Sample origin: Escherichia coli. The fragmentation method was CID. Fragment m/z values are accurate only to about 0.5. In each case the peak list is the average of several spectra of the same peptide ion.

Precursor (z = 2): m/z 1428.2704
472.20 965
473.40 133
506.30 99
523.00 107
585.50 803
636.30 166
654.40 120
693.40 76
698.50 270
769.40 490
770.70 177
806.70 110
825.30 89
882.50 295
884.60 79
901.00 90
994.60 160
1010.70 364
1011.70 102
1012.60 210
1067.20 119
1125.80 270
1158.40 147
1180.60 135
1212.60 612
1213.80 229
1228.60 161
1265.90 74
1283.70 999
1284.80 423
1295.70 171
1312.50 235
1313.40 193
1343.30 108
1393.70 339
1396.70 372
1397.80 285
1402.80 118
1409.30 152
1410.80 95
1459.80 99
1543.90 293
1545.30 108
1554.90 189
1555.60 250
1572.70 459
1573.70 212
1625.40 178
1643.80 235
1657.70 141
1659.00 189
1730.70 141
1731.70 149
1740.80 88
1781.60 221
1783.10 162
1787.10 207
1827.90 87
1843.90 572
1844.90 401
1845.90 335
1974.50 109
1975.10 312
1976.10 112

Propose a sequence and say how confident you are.
SGSPLVIGLGMGENFIASDQLALLPVTR
Assignment confidence: 0.99

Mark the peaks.
1283.70	y12
472.20	y4
585.50	y5
1212.60	y11
1843.90	y17
769.40	y7
1572.70	b16
1284.80	y12 isotope
1844.90	y17 isotope
1396.70	y13
1010.70	y9
1975.10	y18
882.50	y8
1543.90	y14
1397.80	y13 isotope
1125.80	y10
698.50	y6
1555.60	b16-NH3
1643.80	b17
1312.50	b14
1573.70	b16 isotope
1012.60	b11
1787.10	y16
1313.40	b14 isotope
1554.90	b16-H2O
1295.70	b14-NH3
636.30	b7-H2O
994.60	b11-H2O
1731.70	b18 isotope
1158.40	y22 2+
1657.70	y15
1730.70	b18
1180.60	b13-H2O
473.40	y4 isotope
654.40	b7
1976.10	y18 isotope
1011.70	y9 isotope
1459.80	b15
1827.90	b19-H2O
693.40	b8-H2O
1265.90	y12-H2O

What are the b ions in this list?
b7, b11, b14, b15, b16, b17 and b18.

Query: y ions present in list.
y4, y5, y6, y7, y8, y9, y10, y11, y12, y13, y14, y15, y16, y17, y18 and y22.

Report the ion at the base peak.
The peak at m/z 1283.70 is assigned to y12, which represents the last 12 residues (ASDQLALLPVTR), charge 1+.